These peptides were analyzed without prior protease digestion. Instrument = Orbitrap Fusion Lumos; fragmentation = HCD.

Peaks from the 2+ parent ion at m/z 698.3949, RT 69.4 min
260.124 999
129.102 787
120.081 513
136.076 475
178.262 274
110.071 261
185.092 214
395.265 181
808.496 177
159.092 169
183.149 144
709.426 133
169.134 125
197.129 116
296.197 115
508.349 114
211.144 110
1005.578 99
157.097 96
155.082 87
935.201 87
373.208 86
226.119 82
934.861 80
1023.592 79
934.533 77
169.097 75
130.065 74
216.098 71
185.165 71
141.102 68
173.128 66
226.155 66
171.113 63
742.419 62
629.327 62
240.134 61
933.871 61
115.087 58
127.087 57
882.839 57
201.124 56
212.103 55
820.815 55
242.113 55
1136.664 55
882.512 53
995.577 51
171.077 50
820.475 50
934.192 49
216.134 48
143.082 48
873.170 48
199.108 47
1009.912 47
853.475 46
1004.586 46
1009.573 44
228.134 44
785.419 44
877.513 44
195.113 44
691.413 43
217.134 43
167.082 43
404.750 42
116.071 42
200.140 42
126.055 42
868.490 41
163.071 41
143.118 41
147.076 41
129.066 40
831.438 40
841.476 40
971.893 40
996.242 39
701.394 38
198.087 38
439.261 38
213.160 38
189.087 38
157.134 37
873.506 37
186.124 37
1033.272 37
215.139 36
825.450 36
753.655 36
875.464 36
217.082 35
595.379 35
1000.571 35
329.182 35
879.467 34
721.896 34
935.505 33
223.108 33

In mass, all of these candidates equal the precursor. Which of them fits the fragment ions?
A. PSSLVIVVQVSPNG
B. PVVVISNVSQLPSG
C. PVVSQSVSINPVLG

B, namely PVVVISNVSQLPSG. Compare the matched b and y ions: 1 for A, 12 for B and 2 for C.

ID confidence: very strong, 99%
Identified fragments: 163.071 y2 +SG; 260.124 y3 +P; 373.208 y4 +L; 197.129 b2 +PV; 296.197 b3 +V; 395.265 b4 +V; 508.349 b5 +I; 595.379 b6 +S; 709.426 b7 +N; 808.496 b8 +V; 1023.592 b10 +SQ; 1136.664 b11 +L; 242.113 y3-H2O; 691.413 b7-H2O; 877.513 b9-H2O; 1005.578 b10-H2O; 169.134 a2; 329.182 int(SQL)